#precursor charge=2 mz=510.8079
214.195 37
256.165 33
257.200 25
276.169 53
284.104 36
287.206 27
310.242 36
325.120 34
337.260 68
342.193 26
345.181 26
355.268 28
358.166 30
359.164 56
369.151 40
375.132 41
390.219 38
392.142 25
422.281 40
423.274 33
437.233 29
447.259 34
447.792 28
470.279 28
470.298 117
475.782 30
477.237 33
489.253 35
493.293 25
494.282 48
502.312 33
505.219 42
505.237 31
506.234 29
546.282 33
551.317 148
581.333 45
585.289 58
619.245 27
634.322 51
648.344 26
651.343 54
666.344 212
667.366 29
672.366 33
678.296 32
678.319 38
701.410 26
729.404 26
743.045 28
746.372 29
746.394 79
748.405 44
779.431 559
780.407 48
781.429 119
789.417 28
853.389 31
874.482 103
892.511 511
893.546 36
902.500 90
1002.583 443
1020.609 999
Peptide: KLLDEFKK
Confidence: 99%
Error: -0.3 ppm
Explained intensity: 56%
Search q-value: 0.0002
Protein: NYN domain protein (CCNA_01619, A0A0H3C8E5)
Protein positions: 33-40
Protein's organism: Caulobacter vibrioides
Measured neutral mass: 1019.601 Da
Identified fragments: [(214.195, "a2"), (337.260, "b3-H2O"), (355.268, "b3"), (390.219, "y6++"), (392.142, "internal DEF"), (422.281, "y3"), (470.298, "b4"), (551.317, "y4"), (581.333, "b5-H2O"), (648.344, "y5-H2O"), (666.344, "y5"), (746.394, "b6"), (779.431, "y6"), (892.511, "y7"), (1020.609, "precursor")]

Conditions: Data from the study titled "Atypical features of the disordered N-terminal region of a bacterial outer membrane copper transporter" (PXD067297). Sample: Caulobacter vibrioides NA1000. Recorded for this sample: strain: NA1000; medium: PYE. Peptides were generated by digestion with trypsin. MS/MS acquired on timsTOF Pro.